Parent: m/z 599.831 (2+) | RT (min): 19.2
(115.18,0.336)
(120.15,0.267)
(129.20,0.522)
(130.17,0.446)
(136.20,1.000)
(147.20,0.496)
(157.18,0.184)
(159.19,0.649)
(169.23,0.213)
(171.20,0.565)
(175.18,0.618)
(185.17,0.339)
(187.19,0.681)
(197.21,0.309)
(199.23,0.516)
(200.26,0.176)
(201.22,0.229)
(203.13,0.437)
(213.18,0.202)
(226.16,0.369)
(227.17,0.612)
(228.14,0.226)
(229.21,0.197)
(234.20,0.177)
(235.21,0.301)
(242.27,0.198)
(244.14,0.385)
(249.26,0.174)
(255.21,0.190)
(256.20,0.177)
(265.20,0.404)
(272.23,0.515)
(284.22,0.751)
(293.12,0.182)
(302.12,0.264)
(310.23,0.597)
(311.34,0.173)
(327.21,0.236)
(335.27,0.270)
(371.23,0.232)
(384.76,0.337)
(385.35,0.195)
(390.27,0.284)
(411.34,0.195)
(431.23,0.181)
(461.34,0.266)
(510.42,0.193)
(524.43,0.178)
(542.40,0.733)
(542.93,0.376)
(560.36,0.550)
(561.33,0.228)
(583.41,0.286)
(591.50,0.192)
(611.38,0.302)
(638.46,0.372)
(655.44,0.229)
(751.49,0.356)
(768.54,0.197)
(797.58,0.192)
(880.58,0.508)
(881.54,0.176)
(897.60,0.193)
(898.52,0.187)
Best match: DSVELNLRPR
Confidence in the match: 99%
Modified residues: none; Monoisotopic mass: 1197.6466 Da; Matched intensity: 26%; Backbone bonds with an ion: 6 of 9; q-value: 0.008; Protein's organism: Apis mellifera; Measured neutral mass: 1197.647 Da; Order taken from the database: N6-R8, P9-R10
Marked peaks:
(115.18,0.336) (?)
(120.15,0.267) (?)
(129.20,0.522) (?)
(130.17,0.446) (?)
(136.20,1.000) (?)
(147.20,0.496) (?)
(157.18,0.184) (y1-18)
(159.19,0.649) (?)
(169.23,0.213) (?)
(171.20,0.565) (?)
(175.18,0.618) (y1 or a2)
(185.17,0.339) (b2-18)
(187.19,0.681) (?)
(197.21,0.309) (?)
(199.23,0.516) (?)
(200.26,0.176) (?)
(201.22,0.229) (?)
(203.13,0.437) (b2)
(213.18,0.202) (?)
(226.16,0.369) (?)
(227.17,0.612) (?)
(228.14,0.226) (?)
(229.21,0.197) (?)
(234.20,0.177) (?)
(235.21,0.301) (?)
(242.27,0.198) (?)
(244.14,0.385) (?)
(249.26,0.174) (?)
(255.21,0.190) (y2-17)
(256.20,0.177) (?)
(265.20,0.404) (?)
(272.23,0.515) (y2)
(284.22,0.751) (b3-18)
(293.12,0.182) (?)
(302.12,0.264) (b3)
(310.23,0.597) (?)
(311.34,0.173) (?)
(327.21,0.236) (?)
(335.27,0.270) (?)
(371.23,0.232) (?)
(384.76,0.337) (y6^2)
(385.35,0.195) (?)
(390.27,0.284) (?)
(411.34,0.195) (y3-17)
(431.23,0.181) (b4)
(461.34,0.266) (?)
(510.42,0.193) (?)
(524.43,0.178) (y4-17)
(542.40,0.733) (y9^2)
(542.93,0.376) (?)
(560.36,0.550) (?)
(561.33,0.228) (?)
(583.41,0.286) (?)
(591.50,0.192) (?)
(611.38,0.302) (?)
(638.46,0.372) (?)
(655.44,0.229) (y5)
(751.49,0.356) (?)
(768.54,0.197) (y6)
(797.58,0.192) (?)
(880.58,0.508) (?)
(881.54,0.176) (?)
(897.60,0.193) (y7)
(898.52,0.187) (?)

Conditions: The sample originates from Apis mellifera. Recorded for this sample: material: hemocytes; extract: cell-surface tryptic shaving peptides. The digesting enzyme was trypsin. Acquisition details: instrument Orbitrap Exploris 240, fragmentation HCD. MS2 resolution: low (0.5 m/z tolerance).